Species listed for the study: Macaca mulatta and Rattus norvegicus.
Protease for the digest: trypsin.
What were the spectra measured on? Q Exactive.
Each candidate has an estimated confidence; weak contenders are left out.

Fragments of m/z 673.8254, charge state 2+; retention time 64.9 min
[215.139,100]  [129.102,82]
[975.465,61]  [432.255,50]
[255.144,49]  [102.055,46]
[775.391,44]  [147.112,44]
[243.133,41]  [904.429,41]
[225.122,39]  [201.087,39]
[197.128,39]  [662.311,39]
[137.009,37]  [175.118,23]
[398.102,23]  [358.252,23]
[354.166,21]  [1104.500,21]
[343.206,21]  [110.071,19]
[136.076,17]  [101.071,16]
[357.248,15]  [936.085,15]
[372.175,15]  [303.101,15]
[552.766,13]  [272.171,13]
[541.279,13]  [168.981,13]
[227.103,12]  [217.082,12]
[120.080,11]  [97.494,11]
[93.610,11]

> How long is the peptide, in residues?
The peptide has 11 residues.

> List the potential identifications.
ELEAELDDERK (99%)

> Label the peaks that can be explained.
102.055 → a1+
129.102 → y1-H2O+
147.112 → y1+
201.087 → int(EA)
215.139 → a2+
225.122 → b2-H2O+
243.133 → b2+
354.166 → b3-H2O+
372.175 → b3+
432.255 → y3+
552.766 → y9++
662.311 → y5+
775.391 → y6+
904.429 → y7+
975.465 → y8+
1104.500 → y9+

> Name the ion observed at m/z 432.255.
mz=432.255; ion=y3+; description=the last 3 residues (ERK), charge 1+